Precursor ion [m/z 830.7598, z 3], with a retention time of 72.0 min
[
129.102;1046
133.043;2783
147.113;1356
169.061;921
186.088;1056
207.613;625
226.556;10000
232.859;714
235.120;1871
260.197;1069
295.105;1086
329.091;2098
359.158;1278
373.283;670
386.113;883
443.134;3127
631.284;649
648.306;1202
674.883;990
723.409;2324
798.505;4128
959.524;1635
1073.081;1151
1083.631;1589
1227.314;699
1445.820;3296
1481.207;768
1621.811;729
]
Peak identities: {"147.11": "y(1)", "260.20": "y(2)", "373.28": "y(3)", "798.51": "y(7)", "1083.63": "y(10)", "674.88": "y(12)(2+)", "1445.82": "y(13)", "723.41": "y(13)(2+)", "129.10": "y(1)-H2O", "169.06": "b(2)-H2O", "329.09": "b(3)-H2O", "386.11": "b(4)-H2O", "443.13": "b(5)-H2O", "631.28": "b(12)-H2O(2+)", "186.09": "QG internal", "235.12": "PH internal", "359.16": "TEQ internal", "648.31": "PHQGLD internal", "133.04": "C(cam) immonium"}
Putative peptide: EGC(cam)GGLTEQIPHQGLDPQSIILK
How sure: 90%
Mods: carbamidomethylation on C3
Precursor mass error: -0.3 ppm
Matched intensity: 65%
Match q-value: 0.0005
Stretches of unproven order: E1-I10, H12-Q13, G14-D16, P17-I20

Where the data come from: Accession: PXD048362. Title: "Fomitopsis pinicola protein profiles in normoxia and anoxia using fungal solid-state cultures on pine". Sample: Fomitopsis pinicola. enzyme=trypsin. Data were collected on Orbitrap Exploris 480.